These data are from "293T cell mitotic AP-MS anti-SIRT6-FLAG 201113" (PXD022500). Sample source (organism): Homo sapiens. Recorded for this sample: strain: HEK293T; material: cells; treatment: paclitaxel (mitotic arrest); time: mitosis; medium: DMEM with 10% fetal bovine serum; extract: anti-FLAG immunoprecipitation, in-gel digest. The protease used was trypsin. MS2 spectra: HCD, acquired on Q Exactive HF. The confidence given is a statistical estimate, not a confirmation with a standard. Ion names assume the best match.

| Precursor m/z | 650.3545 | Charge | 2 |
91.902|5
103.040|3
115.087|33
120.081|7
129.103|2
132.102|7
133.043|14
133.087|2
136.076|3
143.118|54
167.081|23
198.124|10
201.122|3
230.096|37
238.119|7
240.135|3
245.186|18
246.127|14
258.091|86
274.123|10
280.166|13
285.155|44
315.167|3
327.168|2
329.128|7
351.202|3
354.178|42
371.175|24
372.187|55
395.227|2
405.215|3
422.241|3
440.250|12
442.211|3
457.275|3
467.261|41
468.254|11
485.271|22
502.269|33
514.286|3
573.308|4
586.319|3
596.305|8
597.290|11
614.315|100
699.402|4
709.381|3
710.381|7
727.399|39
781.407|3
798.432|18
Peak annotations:
132.102 y1
133.043 imm. C(cam)
143.118 a1
201.122 int SI
230.096 int PC[Carbamidomethyl]-CO
245.186 y2
246.127 int C[Carbamidomethyl]L-CO
258.091 int PC[Carbamidomethyl]
274.123 int C[Carbamidomethyl]L
285.155 b2
315.167 int NSI
329.128 int APC[Carbamidomethyl]
354.178 b3-H2O
371.175 int PC[Carbamidomethyl]L
372.187 b3
405.215 y3
442.211 int IAPC[Carbamidomethyl]
457.275 a4
467.261 b4-H2O
485.271 b4
502.269 y4
573.308 y5
586.319 a5
596.305 b5-H2O
597.290 b5-NH3
614.315 b5
699.402 a6
709.381 b6-H2O
710.381 b6-NH3
727.399 b6
781.407 b7-NH3
798.432 b7
Interpretation: [Carbamidomethyl]-INSIEIAPC[Carbamidomethyl]LL [medium]
Neutral mass: 1298.694 Da